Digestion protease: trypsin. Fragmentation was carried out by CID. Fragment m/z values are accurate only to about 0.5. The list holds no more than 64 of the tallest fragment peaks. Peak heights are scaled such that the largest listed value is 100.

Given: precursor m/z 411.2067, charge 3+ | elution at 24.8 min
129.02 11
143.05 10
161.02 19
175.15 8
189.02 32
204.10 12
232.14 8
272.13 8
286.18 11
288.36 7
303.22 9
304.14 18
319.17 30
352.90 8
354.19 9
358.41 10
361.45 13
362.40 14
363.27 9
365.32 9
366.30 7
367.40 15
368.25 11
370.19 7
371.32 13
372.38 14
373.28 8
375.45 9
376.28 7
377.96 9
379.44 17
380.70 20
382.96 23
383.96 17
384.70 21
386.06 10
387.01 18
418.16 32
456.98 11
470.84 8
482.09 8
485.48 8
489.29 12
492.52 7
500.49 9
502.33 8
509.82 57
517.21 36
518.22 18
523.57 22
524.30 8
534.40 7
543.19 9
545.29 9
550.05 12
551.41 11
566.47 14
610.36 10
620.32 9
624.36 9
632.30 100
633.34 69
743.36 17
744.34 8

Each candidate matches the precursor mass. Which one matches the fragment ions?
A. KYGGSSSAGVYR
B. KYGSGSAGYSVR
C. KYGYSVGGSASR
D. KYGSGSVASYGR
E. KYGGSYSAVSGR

Answer: E
Matched fragment ions of the b and y series: 4 for A, 6 for B, 6 for C, 7 for D and 13 for E.

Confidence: confident, 99%
Assigned peaks: 175.15: y1 | 232.14: y2 | 319.17: y3 | 370.19: y7^2 | 372.38: b7^2 | 418.16: y4 | 470.84: y10^2 | 489.29: y5 | 743.36: b7 | 744.34: b7 13C